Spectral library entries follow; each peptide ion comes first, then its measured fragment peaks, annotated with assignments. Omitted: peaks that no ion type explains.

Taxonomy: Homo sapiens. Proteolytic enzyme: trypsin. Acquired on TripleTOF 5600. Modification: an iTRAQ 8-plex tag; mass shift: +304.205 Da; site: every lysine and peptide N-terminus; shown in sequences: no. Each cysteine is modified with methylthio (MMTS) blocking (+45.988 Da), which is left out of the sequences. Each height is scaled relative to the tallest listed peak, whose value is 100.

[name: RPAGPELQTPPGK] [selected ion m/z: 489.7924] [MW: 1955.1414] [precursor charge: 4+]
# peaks
mz:102.056 int:17 "Imm-E"; mz:303.201 int:41 "y3++"; mz:305.214 int:41 "tag ion"
mz:451.318 int:82 "y1+"; mz:508.338 int:69 "y2+"; mz:513.309 int:46 "b7++"
mz:605.391 int:85 "y3+"; mz:686.426 int:34 "b4+"; mz:702.443 int:78 "y4+"
mz:884.518 int:21 "a6+"; mz:912.520 int:100 "b6+"; mz:1153.658 int:36 "b8+"
END
Probability correct: 99%

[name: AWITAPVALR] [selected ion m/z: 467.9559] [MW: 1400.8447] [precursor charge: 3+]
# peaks
mz:175.122 int:33 "y1+"; mz:359.243 int:15 "y3+"; mz:376.250 int:100 "b1+"
mz:458.300 int:24 "y4+"; mz:534.329 int:30 "a2+"; mz:555.367 int:36 "y5+"
mz:562.322 int:47 "b2+"
END
Probability correct: 99%

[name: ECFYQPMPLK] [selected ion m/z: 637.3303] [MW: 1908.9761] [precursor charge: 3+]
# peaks
mz:136.076 int:77 "Imm-Y"; mz:292.126 int:9 "int. YQ"; mz:305.212 int:11 "tag ion"
mz:331.233 int:26 "y3++"; mz:434.249 int:23 "b1+"; mz:451.320 int:49 "y1+"
mz:555.253 int:8 "a2+"; mz:564.397 int:13 "y2+"; mz:583.257 int:48 "b2+"
mz:661.453 int:100 "y3+"; mz:702.315 int:19 "a3+"; mz:730.326 int:66 "b3+"
mz:889.546 int:12 "y5+"; mz:893.381 int:11 "b4+"; mz:1021.441 int:24 "b5+"
END
Probability correct: 99%

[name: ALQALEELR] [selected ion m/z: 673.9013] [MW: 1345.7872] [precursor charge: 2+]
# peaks
mz:158.090 int:5 "y1-NH3+"; mz:175.120 int:12 "y1+"; mz:288.206 int:16 "y2+"
mz:305.213 int:7 "tag ion"; mz:376.246 int:13 "b1+"; mz:489.331 int:12 "b2+"
mz:617.388 int:7 "b3+"; mz:688.421 int:4 "b4+"; mz:730.408 int:8 "y6+"
mz:971.549 int:8 "y8+"; mz:1346.790 int:100 "precursor+"
END
Probability correct: 99%

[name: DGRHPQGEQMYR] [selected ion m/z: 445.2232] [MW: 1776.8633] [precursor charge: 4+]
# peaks
mz:110.072 int:100 "Imm-H"; mz:136.078 int:16 "Imm-Y"; mz:175.121 int:23 "y1+"
mz:338.188 int:18 "y2+"; mz:420.238 int:45 "b1+"; mz:469.229 int:18 "y3+"
mz:580.248 int:12 "y4-NH3+"; mz:597.287 int:12 "y4+"; mz:633.363 int:17 "b3+"
mz:783.342 int:18 "y6+"
END
Probability correct: 99%